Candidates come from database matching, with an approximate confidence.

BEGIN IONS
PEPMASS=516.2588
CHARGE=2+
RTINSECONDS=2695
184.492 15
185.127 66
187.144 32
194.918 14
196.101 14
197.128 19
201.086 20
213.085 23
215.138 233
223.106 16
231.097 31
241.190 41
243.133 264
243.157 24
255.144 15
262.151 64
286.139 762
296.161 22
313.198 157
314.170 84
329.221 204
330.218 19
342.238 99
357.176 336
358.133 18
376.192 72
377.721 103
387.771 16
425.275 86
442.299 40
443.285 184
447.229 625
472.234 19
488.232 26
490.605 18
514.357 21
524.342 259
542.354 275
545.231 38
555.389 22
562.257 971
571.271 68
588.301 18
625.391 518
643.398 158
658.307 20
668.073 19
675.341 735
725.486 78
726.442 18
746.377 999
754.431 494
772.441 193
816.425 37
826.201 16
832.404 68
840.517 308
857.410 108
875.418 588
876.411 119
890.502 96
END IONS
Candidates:
  [Carbamyl]-LEALDANSR (99%)
Chemical formula: C41H70N14O17
Monoisotopic mass: 1030.5043 Da
Precursor mass error: -1.2 ppm
Bond coverage: 7 of 8
Protein: Clathrin light chain A (CLTA, P09496)
Organism: Homo sapiens
Stretches of unproven order: S8-R9
Fragment ions: 262.151: y2 +SR, 376.192: y3 +N, 447.229: y4 +A, 562.257: y5 +D, 675.341: y6 +L, 746.377: y7 +A, 875.418: y8 +E, 286.139: b2 +[Carbamyl]-LE, 357.176: b3 +A, 545.231: y5-NH3, 658.307: y6-NH3, 185.127: internal AL, 201.086: internal EA, 296.161: internal EAL-H2O, 314.170: internal EAL

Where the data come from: The material is from Homo sapiens. Proteins were digested with trypsin. Which fragmentation method? HCD.